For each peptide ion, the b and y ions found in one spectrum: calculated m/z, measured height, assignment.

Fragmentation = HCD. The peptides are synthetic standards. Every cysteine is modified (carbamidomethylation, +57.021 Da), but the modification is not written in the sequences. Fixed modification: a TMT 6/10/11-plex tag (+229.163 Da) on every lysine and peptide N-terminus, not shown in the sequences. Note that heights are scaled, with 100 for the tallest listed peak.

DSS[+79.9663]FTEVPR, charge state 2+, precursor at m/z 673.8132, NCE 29
175.119 32 y1
272.172 93 y2
345.197 49 b1
371.240 100 y3
432.229 12 b2
500.283 15 y4
599.228 2 b3
601.330 19 y5
748.399 33 y6
847.344 2 b5
976.386 15 b6
1075.455 19 b7

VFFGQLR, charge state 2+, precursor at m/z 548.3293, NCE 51
175.119 89 y1
288.203 11 y2
329.239 100 b1
416.262 4 y3
473.283 9 y4
476.307 96 b2
620.352 7 y5
623.375 26 b3
680.397 19 b4
767.420 7 y6
808.456 3 b5

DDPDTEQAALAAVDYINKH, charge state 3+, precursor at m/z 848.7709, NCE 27
156.077 40 y1
314.192 13 y3²⁺
345.197 3 b1
370.734 13 y4²⁺
452.266 50 y5²⁺
460.224 87 b2
509.780 30 y6²⁺
513.335 27 y2
559.314 30 y7²⁺
594.832 33 y8²⁺
627.378 80 y3
630.351 30 y9²⁺
672.304 33 b4
686.893 20 y10²⁺
722.411 10 y11²⁺
740.462 50 y4
757.930 3 y12²⁺
773.352 33 b5
821.959 3 y13²⁺
902.394 40 b6
903.525 40 y5
937.004 3 y15²⁺
1018.552 100 y6
1030.453 20 b7
1043.044 17 y17²⁺
1101.490 23 b8
1117.620 60 y7
1172.527 60 b9
1188.657 63 y8
1195.118 33 b18²⁺
1259.695 53 y9
1285.611 23 b10
1356.648 17 b11
1372.779 13 y10
1427.685 10 b12
1443.816 7 y11
1526.754 3 b13
1641.781 7 b14

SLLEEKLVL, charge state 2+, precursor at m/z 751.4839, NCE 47
231.170 16 y2
317.202 100 b1
430.286 86 b2
543.370 52 b3
579.860 28 b6²⁺
636.402 6 b7²⁺
672.413 58 b4
701.512 5 y4
801.456 41 b5
830.555 4 y5
959.597 6 y6
1072.682 3 y7
1185.766 2 y8

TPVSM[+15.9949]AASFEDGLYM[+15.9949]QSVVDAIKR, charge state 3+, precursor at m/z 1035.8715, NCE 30
175.119 23 y1
331.218 77 b1
358.753 100 y4²⁺
416.266 8 y5²⁺
515.335 8 y7²⁺
527.339 15 b3
614.371 15 b4
696.398 8 y10²⁺
716.498 23 y4
777.929 8 y11²⁺
862.982 23 y13²⁺
903.481 15 b7
930.593 15 y6
990.513 8 b8
1029.662 15 y7
1116.694 23 y8
1244.752 15 y9
1381.651 15 b11

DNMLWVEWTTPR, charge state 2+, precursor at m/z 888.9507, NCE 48
175.119 37 y1
272.172 48 y2
345.197 81 b1
373.219 6 y3
395.198 2 y6²⁺
459.240 99 b2
474.267 6 y4
590.281 100 b3
660.346 15 y5
703.365 84 b4
789.389 4 y6
888.457 4 y7
889.444 30 b5
988.512 7 b6
1074.537 1 y8
1117.555 3 b7

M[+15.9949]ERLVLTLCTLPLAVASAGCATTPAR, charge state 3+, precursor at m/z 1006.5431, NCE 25
175.119 2 y1
343.209 11 y3
444.257 6 y4
545.304 3 y5
601.362 3 b8²⁺
616.341 3 y6
681.378 6 b9²⁺
721.875 23 y15²⁺
731.902 24 b10²⁺
776.372 5 y7
778.417 3 y16²⁺
788.444 100 b11²⁺
833.393 25 y8
836.970 3 b12²⁺
893.512 24 b13²⁺
904.431 10 y9
929.031 42 b14²⁺
965.498 3 y19²⁺
978.565 47 b15²⁺
991.463 32 y10
1014.083 30 b16²⁺
1057.599 15 b17²⁺
1062.500 33 y11
1093.118 13 b18²⁺
1121.629 8 b19²⁺
1122.098 7 y22²⁺
1161.568 24 y12
1201.644 5 b20²⁺
1232.605 14 y13
1237.163 5 b21²⁺
1287.686 8 b22²⁺
1338.210 8 b23²⁺
1345.689 4 y14
1442.742 46 y15
1575.880 14 b11

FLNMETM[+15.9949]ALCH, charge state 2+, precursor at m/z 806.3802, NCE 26
156.077 100 y1
316.107 86 y2
377.239 12 b1
429.191 20 y3
490.323 9 b2
500.229 9 y4
604.366 12 b3
647.264 4 y5
735.406 12 b4
748.312 4 y6
864.449 29 b5
877.354 3 y7
965.496 19 b6
1112.532 15 b7
1122.438 3 y9
1183.569 33 b8
1235.522 3 y10
1296.653 38 b9
1456.684 33 b10

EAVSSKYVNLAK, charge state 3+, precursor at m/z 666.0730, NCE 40
359.213 98 b1
376.276 92 y1
430.250 100 b2
447.313 87 y2
529.318 75 b3
530.824 60 b6²⁺
560.397 47 y3
612.355 70 b7²⁺
616.350 34 b4
647.418 8 y7²⁺
661.890 40 b8²⁺
674.440 94 y4
690.934 9 y8²⁺
703.382 19 b5
718.911 94 b9²⁺
734.450 26 y9²⁺
773.508 51 y5
775.453 32 b10²⁺
783.985 17 y10²⁺
810.972 23 b11²⁺
819.503 25 y11²⁺
936.572 40 y6
1060.640 9 b6
1223.704 15 b7
1322.772 6 b8
1436.815 6 b9
1467.894 6 y9